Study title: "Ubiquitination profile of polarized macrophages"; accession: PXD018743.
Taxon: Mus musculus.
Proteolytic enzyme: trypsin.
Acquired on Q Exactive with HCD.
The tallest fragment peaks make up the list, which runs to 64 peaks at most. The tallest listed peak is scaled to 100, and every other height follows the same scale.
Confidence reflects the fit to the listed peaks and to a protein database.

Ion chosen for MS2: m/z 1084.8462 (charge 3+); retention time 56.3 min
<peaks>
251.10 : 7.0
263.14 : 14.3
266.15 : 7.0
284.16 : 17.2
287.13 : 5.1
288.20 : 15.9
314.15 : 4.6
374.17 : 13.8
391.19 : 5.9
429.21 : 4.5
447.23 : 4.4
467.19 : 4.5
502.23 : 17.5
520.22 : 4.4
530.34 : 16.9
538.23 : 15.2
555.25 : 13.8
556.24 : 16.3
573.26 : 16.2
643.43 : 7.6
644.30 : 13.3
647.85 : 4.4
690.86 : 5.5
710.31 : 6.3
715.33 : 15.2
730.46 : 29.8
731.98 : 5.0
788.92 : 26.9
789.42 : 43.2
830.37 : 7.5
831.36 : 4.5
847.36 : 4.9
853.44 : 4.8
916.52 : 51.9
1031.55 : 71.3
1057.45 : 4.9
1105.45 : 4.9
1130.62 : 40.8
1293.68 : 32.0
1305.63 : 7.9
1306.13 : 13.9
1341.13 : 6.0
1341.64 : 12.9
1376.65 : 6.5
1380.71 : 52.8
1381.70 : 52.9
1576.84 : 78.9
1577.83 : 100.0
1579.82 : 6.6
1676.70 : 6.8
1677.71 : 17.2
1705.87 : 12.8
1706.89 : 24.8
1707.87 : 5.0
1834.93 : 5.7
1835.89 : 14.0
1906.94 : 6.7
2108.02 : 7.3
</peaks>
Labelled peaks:
288.20,y2+ +LR
530.34,y3+ +K(gg)
643.43,y4+ +L
730.46,y5+ +S
916.52,y7+ +GE
1031.55,y8+ +D
1130.62,y9+ +V
1293.68,y10+ +Y
1380.71,y11+ +S
690.86,y11++
1576.84,y13+ +PV
788.92,y13++
1705.87,y14+ +E
853.44,y14++
1834.93,y15+ +E
374.17,b4+
502.23,b5+ +Q
573.26,b6+ +A
644.30,b7+ +A
715.33,b8+ +A
830.37,b9+ +D
1676.70,b18+
555.25,b6-H2O+
556.24,b6-NH3+
1057.45,b12-H2O+
251.10,SY internal
266.15,PVS-H2O internal
284.16,PVS internal
287.13,TGQ internal
314.15,GQQ internal
447.23,PVSY internal
789.42,y13++ isotope
1577.83,y13+ isotope
Rank 1: STGQQAAADGSTASNAEEPVSYVDGESLK(gg)LR (near certain, 99%)
PTMs: a diglycine remnant of ubiquitin on K29 | Molecular formula: C133H214N40O55 | Mass error: -0.3 ppm | Taxon: Mus musculus | Residues whose order the peaks leave open: S1-Q4, G10-A16, P19-V20, G25-E26, L30-R31